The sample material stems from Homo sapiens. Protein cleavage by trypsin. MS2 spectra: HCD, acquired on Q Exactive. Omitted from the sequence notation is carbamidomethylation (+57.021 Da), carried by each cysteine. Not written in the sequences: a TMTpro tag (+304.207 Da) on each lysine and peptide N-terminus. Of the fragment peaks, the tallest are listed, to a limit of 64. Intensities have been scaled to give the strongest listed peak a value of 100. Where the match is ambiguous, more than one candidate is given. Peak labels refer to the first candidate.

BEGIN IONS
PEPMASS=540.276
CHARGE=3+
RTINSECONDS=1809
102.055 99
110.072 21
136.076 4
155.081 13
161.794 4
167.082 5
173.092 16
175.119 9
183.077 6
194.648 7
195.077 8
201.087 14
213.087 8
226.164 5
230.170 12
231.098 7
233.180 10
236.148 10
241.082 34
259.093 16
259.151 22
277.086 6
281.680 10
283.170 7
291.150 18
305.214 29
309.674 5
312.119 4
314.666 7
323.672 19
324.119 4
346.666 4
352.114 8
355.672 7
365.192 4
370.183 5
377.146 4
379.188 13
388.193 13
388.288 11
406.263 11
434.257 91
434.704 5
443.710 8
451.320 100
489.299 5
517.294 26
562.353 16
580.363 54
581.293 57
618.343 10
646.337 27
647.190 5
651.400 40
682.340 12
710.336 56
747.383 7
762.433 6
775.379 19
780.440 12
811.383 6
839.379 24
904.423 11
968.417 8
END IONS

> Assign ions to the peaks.
451.320 = y1 | 226.164 = y1++ | 580.363 = y2 | 651.400 = y3 | 780.440 = y4 | 434.257 = b1 | 581.293 = b2 | 710.336 = b3 | 839.379 = b4 | 968.417 = b5 | 562.353 = y2-H2O | 281.680 = y2-H2O++ | 762.433 = y4-H2O | 517.294 = b2-CH4SO | 646.337 = b3-CH4SO | 775.379 = b4-CH4SO | 904.423 = b5-CH4SO | 406.263 = a1 | 682.340 = a3 | 811.383 = a4 | 173.092 = int EA-CO | 183.077 = int EA-H2O | 201.087 = int EA | 231.098 = int EE-CO | 241.082 = int EE-H2O | 259.093 = int EE | 277.086 = int M[+15.9949]E | 102.055 = immonium E | 305.214 = cleaved tag

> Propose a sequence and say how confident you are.
EM[+15.9949]EEEAEK (confidence 99%)

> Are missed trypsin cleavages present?
None present.